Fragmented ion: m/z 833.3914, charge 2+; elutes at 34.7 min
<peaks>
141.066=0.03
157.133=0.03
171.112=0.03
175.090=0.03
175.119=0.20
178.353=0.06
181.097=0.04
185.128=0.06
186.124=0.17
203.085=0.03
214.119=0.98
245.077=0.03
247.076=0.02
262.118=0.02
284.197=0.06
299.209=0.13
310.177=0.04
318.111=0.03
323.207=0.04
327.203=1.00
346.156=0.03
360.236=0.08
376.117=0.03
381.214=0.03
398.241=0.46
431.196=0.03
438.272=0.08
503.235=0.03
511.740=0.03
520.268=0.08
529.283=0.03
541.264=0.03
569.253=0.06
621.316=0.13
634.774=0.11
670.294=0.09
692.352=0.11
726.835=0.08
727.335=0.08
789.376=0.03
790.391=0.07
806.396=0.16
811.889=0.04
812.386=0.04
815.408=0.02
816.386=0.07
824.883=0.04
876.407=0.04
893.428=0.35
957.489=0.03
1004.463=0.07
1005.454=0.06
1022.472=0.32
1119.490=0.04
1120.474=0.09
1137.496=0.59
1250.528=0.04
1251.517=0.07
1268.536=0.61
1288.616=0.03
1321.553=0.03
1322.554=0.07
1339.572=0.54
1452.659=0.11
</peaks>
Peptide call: [Carbamyl]-GILAMDESNATC[Carbamidomethyl]GKR [very likely]
Modified residues: carbamylation on the N-terminus and carbamidomethylation on C12
Chemical formula: C65H112N22O25S2
Monoisotopic mass: 1664.7610 Da
Error: +4.3 ppm
Bond coverage: 12 of 14
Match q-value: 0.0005
Measured neutral mass: 1664.768 Da
Interpreted peaks:
b3 327.20
b2 214.12
y11 1268.54
y10 1137.50
y12 1339.57
b4 398.24
y8 893.43
y9 1022.47
y1 175.12
a2 186.12
y7 806.40
y5 621.32
a3 299.21
y6 692.35
y13 1452.66
y11++ 634.77
y10-NH3 1120.47
y12++ 670.29
y13++ 13C 727.34
y13++ 726.84
y4 520.27
y3 360.24
y11-NH3 1251.52
y9-H2O 1004.46
y12-NH3 1322.55
y9-NH3 1005.45
int. LA 185.13
y10++ 569.25
y10-H2O 1119.49
p-NH3++ 824.88
y11-H2O 1250.53
y8-NH3 876.41
y9++ 511.74
int. LA-CO 157.13
int. LAMD 431.20
y7-NH3 789.38
b5 529.28
int. AM-CO 175.09
int. DE 245.08
int. AMD 318.11
int. C[Carbamidomethyl]GK 346.16
int. MDE 376.12
int. AM 203.09
int. MD 247.08

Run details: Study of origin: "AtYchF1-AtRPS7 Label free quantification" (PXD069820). The sample was prepared from Arabidopsis thaliana. Recorded for this sample: material: whole seedlings; time: 11 days old. Digestion of the proteins employed trypsin. Spectra were acquired by HCD fragmentation; the instrument was Orbitrap Fusion Lumos.